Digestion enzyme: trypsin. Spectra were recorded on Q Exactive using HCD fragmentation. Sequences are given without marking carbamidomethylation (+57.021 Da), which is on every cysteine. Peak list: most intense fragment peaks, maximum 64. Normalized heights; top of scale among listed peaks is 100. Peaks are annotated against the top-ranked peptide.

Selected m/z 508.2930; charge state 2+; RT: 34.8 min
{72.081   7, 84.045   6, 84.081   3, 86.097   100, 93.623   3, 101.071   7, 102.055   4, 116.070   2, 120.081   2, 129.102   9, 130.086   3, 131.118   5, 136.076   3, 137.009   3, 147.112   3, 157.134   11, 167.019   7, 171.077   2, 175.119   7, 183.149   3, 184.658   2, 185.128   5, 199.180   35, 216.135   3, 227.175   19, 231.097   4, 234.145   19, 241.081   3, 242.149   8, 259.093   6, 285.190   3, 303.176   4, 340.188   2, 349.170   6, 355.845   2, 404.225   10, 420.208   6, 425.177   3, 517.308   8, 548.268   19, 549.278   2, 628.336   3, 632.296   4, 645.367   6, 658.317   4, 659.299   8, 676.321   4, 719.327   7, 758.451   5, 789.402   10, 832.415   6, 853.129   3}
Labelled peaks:
- 84.05: imm Q-NH3
- 84.08: imm K-NH3
- 86.10: imm L/I
- 101.07: imm Q
- 129.10: y1-H2O
- 130.09: y1-NH3
- 147.11: y1
- 199.18: a2
- 216.14: y2-H2O
- 227.18: b2
- 234.15: y2
- 242.15: internal LQ
- 349.17: y3
- 420.21: y4
- 548.27: y6
- 658.32: y7-H2O
- 659.30: y7-NH3
- 676.32: y7
- 789.40: y8
Rank 1: LLLQGAADSK (confidence 0.99)
Mods: none; Calculated monoisotopic mass: 1014.5710 Da; Mass error: +0.5 ppm; Bonds covered: 7 of 9; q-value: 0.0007; Observed mass: 1014.571 Da; Order not shown by the fragments: G5-A6